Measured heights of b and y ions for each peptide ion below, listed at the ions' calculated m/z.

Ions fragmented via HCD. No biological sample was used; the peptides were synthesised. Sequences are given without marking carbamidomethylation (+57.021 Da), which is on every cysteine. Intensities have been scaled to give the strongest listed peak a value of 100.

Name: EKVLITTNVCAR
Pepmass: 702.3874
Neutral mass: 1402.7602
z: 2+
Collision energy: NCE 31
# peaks
(175.119 11) "y1"
(258.145 20) "b2"
(357.213 40) "b3"
(406.187 3) "y3"
(470.297 16) "b4"
(583.381 8) "b5"
(619.298 5) "y5"
(720.346 21) "y6"
(821.393 100) "y7"
(934.477 65) "y8"
(1047.562 76) "y9"
(1146.630 49) "y10"
END

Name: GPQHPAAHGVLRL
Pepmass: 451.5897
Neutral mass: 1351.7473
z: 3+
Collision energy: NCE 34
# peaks
(132.102 15) "y1"
(155.081 28) "b2"
(283.140 9) "b3"
(288.203 28) "y2"
(294.648 2) "b6(2+)"
(347.722 42) "y6(2+)"
(383.240 16) "y7(2+)"
(398.696 4) "b8(2+)"
(401.287 12) "y3"
(418.759 13) "y8(2+)"
(420.199 13) "b4"
(467.285 82) "y9(2+)"
(500.355 12) "y4"
(533.283 4) "b11(2+)"
(535.815 18) "y10(2+)"
(557.377 100) "y5"
(659.326 18) "b7"
(694.436 24) "y6"
(765.473 22) "y7"
(836.510 20) "y8"
(933.563 53) "y9"
END

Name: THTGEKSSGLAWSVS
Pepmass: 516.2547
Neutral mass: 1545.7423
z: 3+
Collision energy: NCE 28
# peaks
(106.050 79) "y1"
(205.118 36) "y2"
(239.114 90) "b2"
(340.162 21) "b3"
(397.183 5) "b4"
(443.207 4) "b9(2+)"
(478.230 6) "y4"
(499.749 31) "b10(2+)"
(535.267 65) "b11(2+)"
(575.791 3) "y11(2+)"
(604.301 35) "y12(2+)"
(628.307 55) "b12(2+)"
(654.321 35) "b6"
(654.825 16) "y13(2+)"
(662.351 3) "y6"
(671.823 100) "b13(2+)"
(721.357 7) "b14(2+)"
(723.355 3) "y14(2+)"
(741.353 6) "b7"
(828.385 11) "b8"
(998.490 12) "b10"
(1069.527 31) "b11"
(1255.607 5) "b12"
END

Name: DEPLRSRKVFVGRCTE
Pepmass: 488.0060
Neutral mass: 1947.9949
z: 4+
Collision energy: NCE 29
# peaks
(148.060 20) "y1"
(245.077 14) "b2"
(249.108 2) "y2"
(361.169 1) "y6(2+)"
(410.231 2) "b10(3+)"
(427.728 1) "b7(2+)"
(443.254 3) "b11(3+)"
(462.261 1) "b12(3+)"
(491.775 1) "b8(2+)"
(514.295 4) "b13(3+)"
(536.631 1) "y13(3+)"
(541.309 2) "b9(2+)"
(565.240 2) "y4"
(567.639 4) "b14(3+)"
(568.982 100) "y14(3+)"
(601.321 31) "b15(3+)"
(611.997 5) "y15(3+)"
(614.844 7) "b10(2+)"
(622.261 28) "y5"
(664.378 2) "b11(2+)"
(721.330 4) "y6"
END

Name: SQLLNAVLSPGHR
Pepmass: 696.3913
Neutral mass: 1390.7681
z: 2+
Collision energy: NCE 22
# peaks
(175.119 11) "y1"
(216.098 42) "b2"
(329.182 64) "b3"
(442.266 26) "b4"
(466.252 75) "y4"
(532.304 20) "y10(2+)"
(553.284 100) "y5"
(556.309 13) "b5"
(588.846 46) "y11(2+)"
(609.336 7) "b12(2+)"
(627.346 32) "b6"
(666.368 93) "y6"
(726.414 27) "b7"
(765.437 67) "y7"
(836.474 39) "y8"
(839.499 28) "b8"
(926.531 23) "b9"
(950.517 85) "y9"
(1063.601 40) "y10"
(1176.685 22) "y11"
(1217.664 7) "b12"
END

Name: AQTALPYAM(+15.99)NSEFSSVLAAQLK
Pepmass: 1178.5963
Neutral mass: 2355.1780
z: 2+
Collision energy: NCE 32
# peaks
(147.113 14) "y1"
(200.103 53) "b2"
(260.197 25) "y2"
(301.151 45) "b3"
(372.188 51) "b4"
(459.293 35) "y4"
(485.272 33) "b5"
(530.330 50) "y5"
(643.414 54) "y6"
(742.482 17) "y7"
(829.514 25) "y8"
(916.546 34) "y9"
(936.464 100) "y17(2+)"
(1063.615 39) "y10"
(1192.657 23) "y11"
(1279.689 32) "y12"
(1393.732 25) "y13"
(1540.768 25) "y14"
(1611.805 35) "y15"
(1871.921 98) "y17"
END

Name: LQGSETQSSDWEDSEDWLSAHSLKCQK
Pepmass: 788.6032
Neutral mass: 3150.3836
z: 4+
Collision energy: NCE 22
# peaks
(147.113 2) "y1"
(242.150 28) "b2"
(299.171 4) "b3"
(386.203 3) "b4"
(486.258 2) "y8(2+)"
(515.246 14) "b5"
(529.774 5) "y9(2+)"
(563.607 2) "y14(3+)"
(586.316 8) "y10(2+)"
(601.949 5) "y15(3+)"
(616.294 10) "b6"
(644.963 5) "y16(3+)"
(679.356 9) "y11(2+)"
(706.990 28) "y17(3+)"
(736.869 21) "y12(2+)"
(744.352 21) "b7"
(745.332 11) "y18(3+)"
(763.413 2) "y6"
(774.343 7) "y19(3+)"
(801.391 23) "y13(2+)"
(803.354 11) "y20(3+)"
(831.384 9) "b8"
(844.907 37) "y14(2+)"
(879.722 7) "y22(3+)"
(902.420 100) "y15(2+)"
(918.416 5) "b9"
(966.941 79) "y16(2+)"
(970.754 30) "y25(3+)"
(1033.443 39) "b10"
(1059.981 31) "y17(2+)"
(1117.495 23) "y18(2+)"
(1161.011 13) "y19(2+)"
(1204.527 18) "y20(2+)"
(1219.523 10) "b11"
END